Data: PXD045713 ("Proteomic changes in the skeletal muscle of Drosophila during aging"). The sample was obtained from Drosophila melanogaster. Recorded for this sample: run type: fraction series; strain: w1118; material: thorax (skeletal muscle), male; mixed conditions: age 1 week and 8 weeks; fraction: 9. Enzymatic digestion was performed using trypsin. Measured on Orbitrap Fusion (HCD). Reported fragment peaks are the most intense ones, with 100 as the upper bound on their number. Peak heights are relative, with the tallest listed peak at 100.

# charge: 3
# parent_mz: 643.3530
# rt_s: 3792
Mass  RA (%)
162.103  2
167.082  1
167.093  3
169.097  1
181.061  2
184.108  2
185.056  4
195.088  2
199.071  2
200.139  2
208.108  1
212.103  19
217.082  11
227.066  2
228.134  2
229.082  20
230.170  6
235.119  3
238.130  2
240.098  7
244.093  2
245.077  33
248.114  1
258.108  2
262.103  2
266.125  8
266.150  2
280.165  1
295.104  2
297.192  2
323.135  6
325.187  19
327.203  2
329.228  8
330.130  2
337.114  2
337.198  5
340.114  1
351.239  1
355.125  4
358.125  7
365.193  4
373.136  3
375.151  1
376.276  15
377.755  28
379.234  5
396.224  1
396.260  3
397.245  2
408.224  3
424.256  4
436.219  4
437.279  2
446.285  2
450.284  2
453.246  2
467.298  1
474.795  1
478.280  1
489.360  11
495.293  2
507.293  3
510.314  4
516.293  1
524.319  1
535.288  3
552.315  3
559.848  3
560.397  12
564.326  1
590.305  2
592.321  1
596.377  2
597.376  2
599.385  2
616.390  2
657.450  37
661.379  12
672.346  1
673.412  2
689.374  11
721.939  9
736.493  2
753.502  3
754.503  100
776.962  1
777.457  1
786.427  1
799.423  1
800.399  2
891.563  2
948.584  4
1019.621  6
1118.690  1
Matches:
1. [+42.0106]-ADEQPNLVAGHPPALK[+229.1629] (99%)
Modifications: acetylation on the N-terminus and a TMT 6/10/11-plex tag on K16
Formula: C83[13C]4H139N22[15N]O26
Bond coverage: 14 of 15
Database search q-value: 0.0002
Protein match: GEO09647p1 (BcDNA:RH17411, Q7JRC0)
Organism: Drosophila melanogaster
Precursor neutral mass: 1927.037 Da
Order not fixed by the main ion series: A1-D2
Assigned peaks:
y1 +K[+229.1629] 376.276
y2 +L 489.360
y3 +A 560.397
y4 +P 657.450
y4²⁺ 329.228
y5 +P 754.503
y5²⁺ 377.755
y6 +H 891.563
y6²⁺ 446.285
y7 +G 948.584
y7²⁺ 474.795
y8 +A 1019.621
y8²⁺ 510.314
y9 +V 1118.690
y9²⁺ 559.848
y10²⁺ +L 616.390
y11²⁺ +N 673.412
y12²⁺ +P 721.939
b2 +[+42.0106]-AD 229.082
b3 +E 358.125
y13-NH3²⁺ 777.457
b3-H2O 340.114
a3 330.130
internal GH-CO 167.093
internal PA 169.097
internal PN-CO 184.108
internal GH 195.088
internal NL-CO 200.139
internal PN 212.103
internal DE-CO 217.082
internal DE-H2O 227.066
internal NL 228.134
internal HP 235.119
internal EQ-H2O 240.098
internal DE 245.077
internal EQ 258.108
internal AGH 266.125
internal PPA 266.150
internal PNL 325.187
internal NLV 327.203
internal DEQ-H2O 355.125
internal VAGH 365.193
internal DEQ 373.136
internal PPAL 379.234
internal PNLV 424.256
internal QPNL 453.246
internal PNLVA 495.293
internal PNLVAG 552.315
whole tag 230.170